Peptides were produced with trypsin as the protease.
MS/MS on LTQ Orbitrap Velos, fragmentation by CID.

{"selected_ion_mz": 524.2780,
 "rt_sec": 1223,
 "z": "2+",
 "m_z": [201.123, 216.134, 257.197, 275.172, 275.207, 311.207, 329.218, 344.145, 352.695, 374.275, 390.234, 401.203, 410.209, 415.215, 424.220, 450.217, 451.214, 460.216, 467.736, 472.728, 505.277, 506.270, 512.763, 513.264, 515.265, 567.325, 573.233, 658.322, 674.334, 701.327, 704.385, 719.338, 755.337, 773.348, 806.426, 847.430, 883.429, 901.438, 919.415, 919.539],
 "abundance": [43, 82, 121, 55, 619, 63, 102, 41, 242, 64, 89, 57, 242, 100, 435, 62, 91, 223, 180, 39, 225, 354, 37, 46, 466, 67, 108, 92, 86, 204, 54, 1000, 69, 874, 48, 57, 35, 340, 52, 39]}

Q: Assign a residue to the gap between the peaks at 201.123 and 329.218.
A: Delta = 128.095; match: lysine (K) (residue mass 128.095).

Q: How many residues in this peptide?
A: 9 residues in total.

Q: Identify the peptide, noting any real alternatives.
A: LSKPCQ[+0.9840]DKK
Assignment confidence: good

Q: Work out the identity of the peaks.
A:
b2: 201.123
SK internal: 216.134
y2-H2O: 257.197
y2: 275.207
b3-H2O: 311.207
b3: 329.218
y3: 390.234
y7-H2O++: 415.215
y7++: 424.220
y8++: 467.736
PCQ[+0.9840]DK internal: 573.233
b6: 658.322
y6-H2O: 701.327
y6: 719.338
b7-H2O: 755.337
b7: 773.348
y7: 847.430
b8-H2O: 883.429
b8: 901.438

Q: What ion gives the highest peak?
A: Ion: y6. m/z: 719.338. Corresponds to the last 6 residues (PCQDKK), charge 1+.

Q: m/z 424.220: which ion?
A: Peak m/z 424.220 -> y7++: the last 7 residues (KPCQDKK), charge 2+.

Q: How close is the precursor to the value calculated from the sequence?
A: Compared with the calculated m/z (524.2788), the error amounts to -1.5 ppm.